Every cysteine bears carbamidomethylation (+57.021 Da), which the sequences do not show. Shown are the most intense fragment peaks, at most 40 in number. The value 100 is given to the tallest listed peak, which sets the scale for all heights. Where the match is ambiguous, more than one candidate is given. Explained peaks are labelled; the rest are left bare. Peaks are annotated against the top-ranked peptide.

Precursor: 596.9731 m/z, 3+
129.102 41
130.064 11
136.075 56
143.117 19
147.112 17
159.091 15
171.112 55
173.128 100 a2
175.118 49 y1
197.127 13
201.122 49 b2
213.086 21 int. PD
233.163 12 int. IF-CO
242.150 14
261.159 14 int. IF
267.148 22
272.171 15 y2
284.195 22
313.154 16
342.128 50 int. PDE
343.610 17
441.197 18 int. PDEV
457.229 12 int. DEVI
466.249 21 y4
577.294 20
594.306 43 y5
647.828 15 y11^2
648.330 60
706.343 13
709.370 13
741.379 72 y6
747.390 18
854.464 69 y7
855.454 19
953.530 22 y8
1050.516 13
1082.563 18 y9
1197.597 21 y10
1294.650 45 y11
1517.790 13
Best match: SIFFPDEVIFQGHPR [99%]
Monoisotopic mass: 1787.8995 Da
Error: -1.1 ppm
Bonds covered: 11 of 14
Protein: Glutamate--cysteine ligase (MEDL_43564, A0A8S3TLV9)
Measured neutral mass: 1787.897 Da
Order not fixed by the main ion series: S1-I2, G12-H13

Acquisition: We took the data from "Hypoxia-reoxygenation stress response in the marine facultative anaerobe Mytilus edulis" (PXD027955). Sample source (organism): Mytilus edulis. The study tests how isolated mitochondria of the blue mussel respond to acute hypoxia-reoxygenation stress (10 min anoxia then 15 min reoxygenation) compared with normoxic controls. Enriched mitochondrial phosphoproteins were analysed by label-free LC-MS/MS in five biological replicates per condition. Recorded for this sample: material: digestive gland mitochondria; extract: phosphoprotein enrichment; treatment: normoxic control. Enzymatic digestion was performed using trypsin. Analysis was carried out on Q Exactive.